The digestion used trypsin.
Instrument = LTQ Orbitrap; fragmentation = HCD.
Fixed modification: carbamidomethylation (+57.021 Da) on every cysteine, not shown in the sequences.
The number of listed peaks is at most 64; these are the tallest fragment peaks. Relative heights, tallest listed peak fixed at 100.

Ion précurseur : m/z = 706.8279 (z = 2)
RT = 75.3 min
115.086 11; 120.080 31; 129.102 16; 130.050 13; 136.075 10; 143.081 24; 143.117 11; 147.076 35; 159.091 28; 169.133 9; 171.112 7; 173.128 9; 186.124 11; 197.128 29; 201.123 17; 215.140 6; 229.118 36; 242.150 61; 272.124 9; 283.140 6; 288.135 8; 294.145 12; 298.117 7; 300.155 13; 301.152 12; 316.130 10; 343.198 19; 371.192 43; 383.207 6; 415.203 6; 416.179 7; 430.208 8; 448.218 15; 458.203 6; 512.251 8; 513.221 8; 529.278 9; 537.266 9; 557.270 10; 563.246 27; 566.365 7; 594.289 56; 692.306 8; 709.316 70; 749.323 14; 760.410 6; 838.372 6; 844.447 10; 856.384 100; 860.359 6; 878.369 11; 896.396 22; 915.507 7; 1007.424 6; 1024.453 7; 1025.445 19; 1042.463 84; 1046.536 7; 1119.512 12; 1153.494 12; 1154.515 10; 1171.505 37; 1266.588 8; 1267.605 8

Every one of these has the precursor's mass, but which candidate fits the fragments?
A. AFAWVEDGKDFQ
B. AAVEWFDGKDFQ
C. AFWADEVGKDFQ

Chosen: B (AAVEWFDGKDFQ). Looking at matched b and y ions, we get 8 for A, 14 for B and 6 for C.

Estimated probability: 0.99
Ion assignments: y(7) (856.384) | y(8) (1042.463) | y(6) (709.316) | b(3) (242.150) | y(5) (594.289) | b(4) (371.192) | y(9) (1171.505) | int. VE (229.118) | y(1) (147.076) | immonium F (120.080) | immonium W (159.091) | b(2) (143.081) | y(8)-NH3 (1025.445) | a(4) (343.198) | int. VE-CO (201.123) | int. FDGK (448.218) | int. AVE (300.155) | y(1)-NH3 (130.050) | y(2) (294.145) | int. DGK (301.152) | b(10) (1119.512) | y(9)-H2O (1153.494) | int. GK (186.124) | a(2) (115.086) | int. AV-CO (143.117) | int. EW (316.130) | b(5) (557.270) | y(4) (537.266) | a(5) (529.278) | b(11) (1266.588) | int. EW-CO (288.135) | y(8)-NH3++ (513.221) | y(8)-H2O (1024.453) | int. AV (171.112) | int. DGKD (416.179) | int. EW-H2O (298.117) | y(7)-H2O (838.372)